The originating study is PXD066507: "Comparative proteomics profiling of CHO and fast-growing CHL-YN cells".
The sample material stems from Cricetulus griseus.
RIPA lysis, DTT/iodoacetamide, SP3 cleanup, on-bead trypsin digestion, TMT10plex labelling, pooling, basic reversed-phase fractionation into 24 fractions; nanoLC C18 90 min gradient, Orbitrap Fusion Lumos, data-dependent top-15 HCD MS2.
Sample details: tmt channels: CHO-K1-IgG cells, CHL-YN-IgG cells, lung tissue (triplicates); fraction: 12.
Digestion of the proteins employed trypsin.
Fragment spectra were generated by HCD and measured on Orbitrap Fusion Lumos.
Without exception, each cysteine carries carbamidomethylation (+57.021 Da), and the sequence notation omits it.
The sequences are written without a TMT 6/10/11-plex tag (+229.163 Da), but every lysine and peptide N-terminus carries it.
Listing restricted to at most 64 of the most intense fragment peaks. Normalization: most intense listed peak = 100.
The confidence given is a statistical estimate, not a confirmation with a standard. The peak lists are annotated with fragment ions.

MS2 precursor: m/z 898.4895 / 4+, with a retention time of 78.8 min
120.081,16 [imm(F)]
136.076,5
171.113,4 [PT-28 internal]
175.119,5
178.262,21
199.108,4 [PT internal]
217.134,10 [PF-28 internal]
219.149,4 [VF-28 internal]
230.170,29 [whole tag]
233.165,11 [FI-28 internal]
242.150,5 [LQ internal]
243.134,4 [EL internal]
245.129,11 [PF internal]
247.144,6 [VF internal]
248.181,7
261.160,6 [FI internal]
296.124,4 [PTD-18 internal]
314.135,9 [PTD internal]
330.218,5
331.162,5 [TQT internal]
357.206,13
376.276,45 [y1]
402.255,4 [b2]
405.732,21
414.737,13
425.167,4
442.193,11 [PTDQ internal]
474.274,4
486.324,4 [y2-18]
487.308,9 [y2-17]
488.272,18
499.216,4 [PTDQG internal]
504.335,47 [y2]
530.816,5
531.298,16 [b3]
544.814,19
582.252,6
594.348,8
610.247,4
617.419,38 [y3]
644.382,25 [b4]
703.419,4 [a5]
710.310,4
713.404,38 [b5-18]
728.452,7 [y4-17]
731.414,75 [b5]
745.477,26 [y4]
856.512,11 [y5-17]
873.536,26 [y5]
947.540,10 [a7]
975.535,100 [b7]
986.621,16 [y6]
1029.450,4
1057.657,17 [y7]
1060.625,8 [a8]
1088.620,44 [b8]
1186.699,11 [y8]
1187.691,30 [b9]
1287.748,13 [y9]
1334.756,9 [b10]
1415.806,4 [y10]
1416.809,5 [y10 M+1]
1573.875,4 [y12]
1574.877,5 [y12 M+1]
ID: TAELSPFIVFIEPTDQGTQTEALQQLQK
Probability correct: 99%
Other contenders: -
Explained intensity: 83% | Backbone bonds with an ion: 19 of 27 | Precursor neutral mass: 3589.929 Da | Stretches of unproven order: T1-A2, P6-F7, I11-Q16, G17-T18